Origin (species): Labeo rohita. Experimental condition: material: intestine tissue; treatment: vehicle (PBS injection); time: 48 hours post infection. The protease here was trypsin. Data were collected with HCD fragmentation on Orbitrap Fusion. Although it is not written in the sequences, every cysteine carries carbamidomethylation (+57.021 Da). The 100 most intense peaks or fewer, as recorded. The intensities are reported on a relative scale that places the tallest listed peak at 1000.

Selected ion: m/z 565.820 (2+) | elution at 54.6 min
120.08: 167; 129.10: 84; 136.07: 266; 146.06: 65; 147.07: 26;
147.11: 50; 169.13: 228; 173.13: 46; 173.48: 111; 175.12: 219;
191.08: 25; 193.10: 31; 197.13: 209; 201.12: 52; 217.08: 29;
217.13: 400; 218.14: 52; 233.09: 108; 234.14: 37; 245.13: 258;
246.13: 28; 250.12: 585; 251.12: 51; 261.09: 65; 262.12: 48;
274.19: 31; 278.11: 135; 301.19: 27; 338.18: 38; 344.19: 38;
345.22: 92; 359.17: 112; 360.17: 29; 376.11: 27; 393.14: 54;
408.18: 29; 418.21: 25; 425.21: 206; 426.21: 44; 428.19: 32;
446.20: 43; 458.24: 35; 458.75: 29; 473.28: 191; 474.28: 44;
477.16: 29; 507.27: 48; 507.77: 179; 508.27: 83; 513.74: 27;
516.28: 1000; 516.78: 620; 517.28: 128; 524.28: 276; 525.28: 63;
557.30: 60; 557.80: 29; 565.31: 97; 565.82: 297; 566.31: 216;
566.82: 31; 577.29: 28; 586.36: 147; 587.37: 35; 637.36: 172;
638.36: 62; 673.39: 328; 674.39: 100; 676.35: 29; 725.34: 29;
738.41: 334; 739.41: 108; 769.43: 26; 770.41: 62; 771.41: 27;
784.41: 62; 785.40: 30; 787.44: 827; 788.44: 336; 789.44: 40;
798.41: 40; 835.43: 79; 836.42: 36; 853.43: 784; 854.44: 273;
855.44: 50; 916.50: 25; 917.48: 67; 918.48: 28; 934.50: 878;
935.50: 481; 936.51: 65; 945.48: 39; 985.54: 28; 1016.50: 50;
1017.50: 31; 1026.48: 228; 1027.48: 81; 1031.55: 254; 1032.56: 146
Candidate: VPFNSLQAVR [very high, 99%]
Modified residues: none
Chemical formula: C51H83N15O14
Calculated mass: 1129.6244 Da
Intensity explained: 63%
Cleavages seen: 9 of 9
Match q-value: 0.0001
Source protein: Carboxypeptidase A1 (ROHU_007429, A0A498NX28)
Taxon: Labeo rohita
Measured neutral mass: 1129.625 Da
Identified fragments:
imm F: 120.08
a2: 169.13
SL-28 internal: 173.13
y1: 175.12
b2: 197.13
SL internal: 201.12
PF-28 internal: 217.13
PF-28 internal 13C: 218.14
PF internal: 245.13
PF internal 13C: 246.13
FN internal: 262.12
y2: 274.19
b3: 344.19
y3: 345.22
PFN internal: 359.17
PFN internal 13C: 360.17
PFNS internal: 446.20
b4: 458.24
y8-18^2+: 458.75
y4: 473.28
y4 13C: 474.28
y9-18^2+: 507.27
y9-17^2+: 507.77
y9-17^2+ 13C: 508.27
y9^2+: 516.28
y9^2+ 13C: 516.78
y9^2+ 13C2: 517.28
prec-17^2+: 557.30
prec-17^2+ 13C: 557.80
prec^2+: 565.82
prec^2+ 13C: 566.31
prec^2+ 13C2: 566.82
y5: 586.36
y5 13C: 587.37
y6: 673.39
y6 13C: 674.39
y7-18: 769.43
y7-17: 770.41
y7-17 13C: 771.41
y7: 787.44
y7 13C: 788.44
y7 13C2: 789.44
y8-18: 916.50
y8-17: 917.48
y8-17 13C: 918.48
y8: 934.50
y8 13C: 935.50
y8 13C2: 936.51
y9: 1031.55
y9 13C: 1032.56
Another precursor seems to contribute: NYDTLVSYR (2+), giving b2 278.11, y2 338.18, b3 393.14, y3 425.21, y4 524.28, y5 637.36, y6 738.41, y7 853.43, y8 1016.50